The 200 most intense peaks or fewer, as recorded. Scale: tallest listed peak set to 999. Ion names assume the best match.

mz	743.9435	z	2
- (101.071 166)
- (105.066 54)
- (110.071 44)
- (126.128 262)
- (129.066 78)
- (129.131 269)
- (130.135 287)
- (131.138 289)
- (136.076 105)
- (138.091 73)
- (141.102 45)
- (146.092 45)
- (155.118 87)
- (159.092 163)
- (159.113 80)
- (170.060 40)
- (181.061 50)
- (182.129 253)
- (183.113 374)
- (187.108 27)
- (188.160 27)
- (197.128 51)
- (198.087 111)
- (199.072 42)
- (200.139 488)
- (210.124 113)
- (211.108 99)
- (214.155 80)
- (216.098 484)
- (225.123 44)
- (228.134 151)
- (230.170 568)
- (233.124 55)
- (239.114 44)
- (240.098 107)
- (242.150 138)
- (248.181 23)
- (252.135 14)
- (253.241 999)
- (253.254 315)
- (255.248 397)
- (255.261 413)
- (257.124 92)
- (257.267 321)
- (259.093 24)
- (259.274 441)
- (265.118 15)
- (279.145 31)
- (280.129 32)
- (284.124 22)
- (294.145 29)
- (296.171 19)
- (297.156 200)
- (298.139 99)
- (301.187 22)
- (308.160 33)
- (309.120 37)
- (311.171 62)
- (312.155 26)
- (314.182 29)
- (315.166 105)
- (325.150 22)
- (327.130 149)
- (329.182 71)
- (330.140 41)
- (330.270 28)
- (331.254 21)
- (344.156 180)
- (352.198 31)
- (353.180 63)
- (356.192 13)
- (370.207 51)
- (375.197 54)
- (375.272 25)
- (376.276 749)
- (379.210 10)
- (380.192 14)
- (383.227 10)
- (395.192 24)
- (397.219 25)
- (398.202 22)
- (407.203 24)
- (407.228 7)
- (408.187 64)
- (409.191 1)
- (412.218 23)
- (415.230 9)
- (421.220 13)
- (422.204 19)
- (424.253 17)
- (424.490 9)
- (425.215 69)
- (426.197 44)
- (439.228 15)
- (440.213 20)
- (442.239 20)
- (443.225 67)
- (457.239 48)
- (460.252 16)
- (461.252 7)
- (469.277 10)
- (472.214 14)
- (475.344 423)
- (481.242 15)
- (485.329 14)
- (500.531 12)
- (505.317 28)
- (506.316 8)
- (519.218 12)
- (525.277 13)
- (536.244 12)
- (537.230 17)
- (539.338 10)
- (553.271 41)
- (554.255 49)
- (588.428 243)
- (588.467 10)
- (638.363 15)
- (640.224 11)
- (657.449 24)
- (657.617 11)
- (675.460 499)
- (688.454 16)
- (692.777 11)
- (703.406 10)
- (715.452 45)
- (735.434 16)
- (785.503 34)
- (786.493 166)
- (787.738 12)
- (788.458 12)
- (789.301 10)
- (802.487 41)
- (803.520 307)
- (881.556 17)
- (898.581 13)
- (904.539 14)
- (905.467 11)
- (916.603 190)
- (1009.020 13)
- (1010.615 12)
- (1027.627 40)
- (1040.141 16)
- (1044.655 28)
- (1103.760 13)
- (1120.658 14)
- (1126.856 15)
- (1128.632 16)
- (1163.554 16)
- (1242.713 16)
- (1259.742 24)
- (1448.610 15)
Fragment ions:
- y1, 376.276
- y2, 475.344
- y3, 588.428
- y4, 675.460
- y5, 803.520
- y6, 916.603
- y7, 1044.655
- y9, 1259.742
- b2, 228.134
- b3, 315.166
- b4, 443.225
- y4-H2O, 657.449
- y5-H2O, 785.503
- y5-NH3, 786.493
- y7-NH3, 1027.627
- b2-H2O, 210.124
- b2-NH3, 211.108
- b3-H2O, 297.156
- b3-NH3, 298.139
- b4-H2O, 425.215
- b4-NH3, 426.197
- b5-H2O, 553.271
- b5-NH3, 554.255
- a1, 101.071
- a2, 200.139
- a4, 415.230
- p-NH3++, 735.434
- internal LQS-H2O, 311.171
- internal LQS, 329.182
- internal SQQ, 344.156
- internal QQL, 370.207
- internal SQQL, 457.239
- intact tag, 230.170
- reporter, 126.128
- reporter, 129.131
- reporter, 130.135
- reporter, 131.138
Call: QVSQQLQSLVK[TMT6plex]
P(correct): 99%
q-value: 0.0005 | Protein's organism: Mytilus galloprovincialis | Residues the ladder does not order: Q1-V2

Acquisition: In terms of species, the sample is from Mytilus galloprovincialis. Sample details: material: oocytes; multiplexed conditions: seawater control, DMSO 1.5 M, ethylene glycol 1.5 M, each cryoprotectant with flash freezing or monitored slow freezing; fraction: 3. Digestion enzyme: trypsin. Acquired on LTQ Orbitrap Elite.